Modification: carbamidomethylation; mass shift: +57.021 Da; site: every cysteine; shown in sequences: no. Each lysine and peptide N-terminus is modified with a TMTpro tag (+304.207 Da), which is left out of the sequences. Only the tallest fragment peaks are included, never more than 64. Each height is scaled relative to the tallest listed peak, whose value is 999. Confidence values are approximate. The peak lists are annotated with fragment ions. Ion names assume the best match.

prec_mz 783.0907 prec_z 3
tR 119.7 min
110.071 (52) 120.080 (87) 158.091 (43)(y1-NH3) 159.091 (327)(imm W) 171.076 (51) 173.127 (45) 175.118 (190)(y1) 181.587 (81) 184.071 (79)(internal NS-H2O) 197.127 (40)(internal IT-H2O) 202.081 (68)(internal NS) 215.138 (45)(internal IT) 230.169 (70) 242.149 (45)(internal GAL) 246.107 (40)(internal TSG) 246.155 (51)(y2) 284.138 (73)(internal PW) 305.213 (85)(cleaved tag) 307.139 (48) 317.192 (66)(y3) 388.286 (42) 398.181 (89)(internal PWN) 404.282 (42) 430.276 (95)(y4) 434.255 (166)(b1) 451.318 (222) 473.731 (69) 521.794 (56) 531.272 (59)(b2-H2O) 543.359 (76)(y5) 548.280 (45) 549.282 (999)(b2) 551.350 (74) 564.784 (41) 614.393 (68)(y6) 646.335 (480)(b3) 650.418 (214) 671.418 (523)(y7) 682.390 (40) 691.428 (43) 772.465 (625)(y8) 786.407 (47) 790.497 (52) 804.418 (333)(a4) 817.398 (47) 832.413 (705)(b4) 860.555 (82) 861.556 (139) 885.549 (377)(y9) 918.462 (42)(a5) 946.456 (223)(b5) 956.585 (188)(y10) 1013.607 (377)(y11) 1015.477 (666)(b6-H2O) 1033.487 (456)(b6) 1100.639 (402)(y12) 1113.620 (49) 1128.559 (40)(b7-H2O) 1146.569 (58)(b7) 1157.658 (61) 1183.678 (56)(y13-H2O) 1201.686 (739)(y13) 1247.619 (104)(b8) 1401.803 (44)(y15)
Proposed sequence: EDPWNSITSGALTGAILAAR - 99%
Modifications: only the fixed ones | Elemental formula: C97[13C]7H168N26[15N]2O33 | Calculated monoisotopic mass: 2346.2504 Da | Mass error: -0.1 ppm | Intensity explained: 84% | Cleavages seen: 19 of 19 | Organism: Mus musculus | Precursor neutral mass: 2346.250 Da | Order not shown by the fragments: none

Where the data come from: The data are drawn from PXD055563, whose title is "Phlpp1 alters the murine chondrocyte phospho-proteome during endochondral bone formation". The specimen is from Mus musculus. Sample details: material: chondrocytes; extract: total protein (unenriched); fraction: 11. Enzyme used for proteolysis: trypsin. Acquisition instrument: Orbitrap Fusion Lumos.